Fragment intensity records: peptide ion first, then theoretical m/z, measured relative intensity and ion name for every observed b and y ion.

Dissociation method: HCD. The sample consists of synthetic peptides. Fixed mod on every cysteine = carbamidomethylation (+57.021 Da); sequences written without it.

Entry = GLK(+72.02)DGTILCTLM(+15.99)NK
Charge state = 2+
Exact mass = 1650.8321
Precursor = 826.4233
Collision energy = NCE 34
147.113 <65> "y1"
171.113 <24> "b2"
261.156 <34> "y2"
371.229 <10> "b3"
408.191 <14> "y3"
521.275 <21> "y4"
583.799 <11> "y10²⁺"
622.323 <20> "y5"
1166.591 <46> "y10"
1281.618 <100> "y11"
1594.818 <13> "y13"
$$$$

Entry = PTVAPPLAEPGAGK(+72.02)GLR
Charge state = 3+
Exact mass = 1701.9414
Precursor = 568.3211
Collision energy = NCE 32
175.119 <52> "y1"
199.108 <14> "b2"
288.203 <19> "y2"
298.176 <27> "b3"
301.685 <6> "y5²⁺"
345.224 <10> "y3"
369.213 <16> "b4"
414.240 <100> "y8²⁺"
466.266 <15> "b5"
478.762 <4> "y9²⁺"
514.280 <10> "y10²⁺"
545.341 <4> "y4"
602.362 <32> "y5"
667.875 <3> "y13²⁺"
673.399 <15> "y6"
676.403 <19> "b7"
679.869 <6> "b14²⁺"
730.421 <29> "y7"
747.440 <22> "b8"
803.452 <2> "y16²⁺"
827.473 <62> "y8"
876.483 <6> "b9"
956.516 <8> "y9"
1027.553 <1> "y10"
$$$$

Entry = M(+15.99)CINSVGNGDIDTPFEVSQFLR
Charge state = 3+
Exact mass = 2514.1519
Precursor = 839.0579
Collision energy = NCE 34
175.119 <100> "y1"
650.362 <25> "y5"
749.430 <28> "y6"
878.473 <30> "y7"
1122.594 <68> "y9"
1223.642 <91> "y10"
1338.669 <23> "y11"
$$$$

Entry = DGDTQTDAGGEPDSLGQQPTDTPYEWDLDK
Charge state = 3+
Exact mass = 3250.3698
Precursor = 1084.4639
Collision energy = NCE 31
147.113 <18> "y1"
173.056 <3> "b2"
262.140 <19> "y2"
288.083 <11> "b3"
375.224 <24> "y3"
389.130 <21> "b4"
490.251 <24> "y4"
517.189 <13> "b5"
533.248 <13> "y8²⁺"
583.772 <7> "y9²⁺"
618.237 <10> "b6"
676.330 <26> "y5"
733.263 <19> "b7"
740.336 <44> "y12²⁺"
804.301 <38> "b8"
805.373 <10> "y6"
861.322 <6> "b9"
918.344 <22> "b10"
953.447 <4> "y16²⁺"
968.436 <2> "y7"
996.963 <2> "y17²⁺"
1047.386 <45> "b11"
1065.489 <69> "y8"
1103.003 <18> "y19²⁺"
1144.439 <3> "b12"
1166.536 <24> "y9"
1167.524 <20> "y20²⁺"
1224.546 <3> "y22²⁺"
1259.466 <5> "b13"
1281.563 <12> "y10"
1346.498 <5> "b14"
1382.611 <3> "y11"
1459.582 <4> "b15"
1479.664 <100> "y12"
1516.603 <1> "b16"
1607.722 <3> "y13"
1644.662 <1> "b17"
1772.721 <1> "b18"
1792.802 <3> "y15"
$$$$

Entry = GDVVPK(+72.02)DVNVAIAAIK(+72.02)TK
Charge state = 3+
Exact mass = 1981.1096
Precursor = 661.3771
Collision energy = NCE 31
147.113 <5> "y1"
173.056 <4> "b2"
248.160 <13> "y2"
272.124 <100> "b3"
281.184 <1> "y4²⁺"
371.193 <22> "b4"
392.198 <1> "b7²⁺"
448.277 <30> "y3"
561.361 <13> "y4"
600.372 <1> "y11²⁺"
668.361 <1> "b6"
783.388 <1> "b7"
806.469 <1> "y14²⁺"
882.457 <3> "b8"
996.500 <2> "b9"
1421.763 <1> "b14"
$$$$